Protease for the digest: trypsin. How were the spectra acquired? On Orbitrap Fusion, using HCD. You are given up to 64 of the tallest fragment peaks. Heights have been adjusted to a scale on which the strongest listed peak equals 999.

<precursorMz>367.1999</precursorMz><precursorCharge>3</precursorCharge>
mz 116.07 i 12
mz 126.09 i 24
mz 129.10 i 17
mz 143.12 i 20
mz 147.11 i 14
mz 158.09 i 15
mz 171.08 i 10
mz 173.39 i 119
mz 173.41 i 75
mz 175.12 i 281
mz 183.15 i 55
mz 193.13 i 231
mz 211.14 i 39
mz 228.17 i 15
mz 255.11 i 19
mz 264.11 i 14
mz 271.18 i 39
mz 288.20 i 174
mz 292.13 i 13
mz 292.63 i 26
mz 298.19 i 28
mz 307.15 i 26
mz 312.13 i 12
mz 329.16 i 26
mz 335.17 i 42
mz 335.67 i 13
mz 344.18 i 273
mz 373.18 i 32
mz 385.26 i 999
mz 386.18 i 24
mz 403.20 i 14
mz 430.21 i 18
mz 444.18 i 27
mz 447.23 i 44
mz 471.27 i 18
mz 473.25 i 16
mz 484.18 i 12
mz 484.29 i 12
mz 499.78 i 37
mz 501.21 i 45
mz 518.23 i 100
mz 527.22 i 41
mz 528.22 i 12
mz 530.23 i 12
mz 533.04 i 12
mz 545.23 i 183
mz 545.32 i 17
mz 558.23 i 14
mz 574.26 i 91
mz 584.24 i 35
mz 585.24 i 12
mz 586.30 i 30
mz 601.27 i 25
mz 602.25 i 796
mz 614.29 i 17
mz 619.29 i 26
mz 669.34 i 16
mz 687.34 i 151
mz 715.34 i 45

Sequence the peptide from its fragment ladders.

Precursor (3+) at m/z 367.1999: neutral mass 1098.578 Da.

Reading the y ions from the C-terminus, with water plus a proton (19.018) as the start:
y1 175.12: +156.10 = R
y2 288.20: +113.08 = L/I
y3 385.26: +97.06 = P
From the last y ion to the whole peptide (MH+): 714.33 = an unread stretch

b ladder as read from the N-terminus, with a proton (1.007) as the base:
b 373.18: +372.17 = a gap consistent with W + W
b 430.21: +57.03 = G
b 545.23: +115.02 = D
b 602.25: +57.02 = G
b 715.34: +113.09 = L/I
Subtracting water and the last b ion from MH+: 366.23 = an unread stretch

These singly charged ions give only part of the sequence: {372.17}GDGLPLR. Leu and Ile weigh the same, so both are written L.

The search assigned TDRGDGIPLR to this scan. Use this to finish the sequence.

TDR weighs 372.176, for the gap of 372.17.
Peptide mass: 1098.578 Da (calculated).

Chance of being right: 99%
Annotated peaks: y1-NH3 (158.09), y1 (175.12), internal IP-CO (183.15), y3++ (193.13), internal IP (211.14), b5-H2O++ (264.11), y2-NH3 (271.18), y2 (288.20), b6-H2O++ (292.63), internal DRG (329.16), b3 (373.18), y3 (385.26), internal RGDG (386.18), b4 (430.21), internal DRGD (444.18), y9++ (499.78), b5-H2O (527.22), b5 (545.23), a6 (574.26), b6-H2O (584.24), b6 (602.25), a7 (687.34), b7 (715.34)